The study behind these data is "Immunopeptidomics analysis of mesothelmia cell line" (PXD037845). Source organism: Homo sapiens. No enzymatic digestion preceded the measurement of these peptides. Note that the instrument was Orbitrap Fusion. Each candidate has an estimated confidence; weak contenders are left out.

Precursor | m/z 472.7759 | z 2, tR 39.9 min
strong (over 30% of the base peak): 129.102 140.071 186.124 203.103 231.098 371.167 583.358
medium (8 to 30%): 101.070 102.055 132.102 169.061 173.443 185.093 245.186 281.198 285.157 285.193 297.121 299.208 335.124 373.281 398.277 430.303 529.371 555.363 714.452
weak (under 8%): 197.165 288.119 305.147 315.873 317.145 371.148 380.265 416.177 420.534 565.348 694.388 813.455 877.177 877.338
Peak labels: {"132.102": "y1", "245.186": "y2", "373.281": "y3", "430.303": "y4", "529.371": "y5", "714.452": "y7", "231.098": "b2", "288.119": "b3", "416.177": "b4", "813.455": "b8", "203.103": "a2", "285.157": "GQV internal", "285.193": "VGK internal", "299.208": "GKL internal", "398.277": "VGKL internal", "101.070": "imm Q", "102.055": "imm E"}
Peptide candidates:
  TEGQVGKLL (very strong, 99%)
Formula: C41H73N11O14; Calculated monoisotopic mass: 943.5338 Da; Share of listed intensity explained: 47%; Bonds covered: 7 of 8; Protein: DNA-directed RNA polymerase III subunit RPC4 (POLR3D, P05423); Protein positions: 322-330; Species: Homo sapiens; Residues whose order the peaks leave open: T1-E2